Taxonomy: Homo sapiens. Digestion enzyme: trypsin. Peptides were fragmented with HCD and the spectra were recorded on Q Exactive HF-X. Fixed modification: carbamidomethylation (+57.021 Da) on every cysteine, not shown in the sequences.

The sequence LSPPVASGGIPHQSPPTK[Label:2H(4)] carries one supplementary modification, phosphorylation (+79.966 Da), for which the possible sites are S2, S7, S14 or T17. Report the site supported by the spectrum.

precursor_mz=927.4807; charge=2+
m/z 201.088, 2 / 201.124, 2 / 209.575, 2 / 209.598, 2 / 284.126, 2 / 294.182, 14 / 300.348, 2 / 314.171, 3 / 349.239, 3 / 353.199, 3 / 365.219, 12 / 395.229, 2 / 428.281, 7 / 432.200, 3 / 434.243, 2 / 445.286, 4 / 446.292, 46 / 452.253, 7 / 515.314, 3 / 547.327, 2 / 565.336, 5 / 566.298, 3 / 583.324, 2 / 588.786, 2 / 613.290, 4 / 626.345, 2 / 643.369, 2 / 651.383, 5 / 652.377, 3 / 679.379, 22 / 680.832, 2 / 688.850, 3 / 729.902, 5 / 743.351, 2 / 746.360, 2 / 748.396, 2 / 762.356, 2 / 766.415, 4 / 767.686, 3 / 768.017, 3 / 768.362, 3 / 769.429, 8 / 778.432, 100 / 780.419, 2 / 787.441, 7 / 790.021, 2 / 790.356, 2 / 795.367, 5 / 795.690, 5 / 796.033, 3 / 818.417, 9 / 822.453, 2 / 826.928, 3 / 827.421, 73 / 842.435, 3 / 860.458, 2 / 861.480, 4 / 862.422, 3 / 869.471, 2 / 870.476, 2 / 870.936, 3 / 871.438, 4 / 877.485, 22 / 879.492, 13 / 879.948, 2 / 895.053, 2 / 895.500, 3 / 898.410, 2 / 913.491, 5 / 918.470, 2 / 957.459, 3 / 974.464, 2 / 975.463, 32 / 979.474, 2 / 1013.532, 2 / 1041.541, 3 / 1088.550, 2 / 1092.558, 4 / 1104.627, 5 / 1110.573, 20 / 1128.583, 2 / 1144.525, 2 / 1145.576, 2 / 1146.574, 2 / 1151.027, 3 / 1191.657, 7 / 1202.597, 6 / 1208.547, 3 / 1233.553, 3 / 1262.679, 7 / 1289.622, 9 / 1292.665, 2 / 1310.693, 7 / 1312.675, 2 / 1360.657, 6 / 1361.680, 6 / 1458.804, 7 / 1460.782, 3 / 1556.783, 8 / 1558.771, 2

Ion(s) y3 at 349.239 and y4 at 446.292: match for S14, no match for T17. On the basis of b10 at 879.492, y8 at 975.463 and y11 at 1202.597, the site that fits is S14, not S7. Compatible with y16 2+ at 827.421, b10 at 879.492 and y8 at 975.463: S14. Not compatible: S2. The position is S14, as in LSPPVASGGIPHQS[Phospho]PPTK[Label:2H(4)].

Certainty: 99%
Explained peaks:
b2	201.12
internal-PPV	294.18
y3	349.24
internal-PPVA	365.22
b4	395.23
y4-H2O	428.28
y4	446.29
internal-PPVAS	452.25
y5-H3PO4	515.31
b6-H2O	547.33
b6	565.34
y5	613.29
y6-H3PO4	643.37
y13 2+	680.83
y15-H3PO4 2+	729.90
b9-H2O	748.40
b9	766.42
y16-H3PO4 2+	778.43
y16-H2O 2+	818.42
y16 2+	827.42
b10-H2O	861.48
y17-NH3 2+	862.42
y17 2+	870.94
y17 2+ iso1	871.44
y8-H3PO4	877.49
b10	879.49
p-H2O 2+	918.47
y8-H2O	957.46
y8	975.46
y9	1088.55
y10	1145.58
y10 iso1	1146.57
y11	1202.60
y13-H3PO4	1262.68
y12	1289.62
b14-H3PO4	1310.69
y13	1360.66
y15-H3PO4	1458.80
y15	1556.78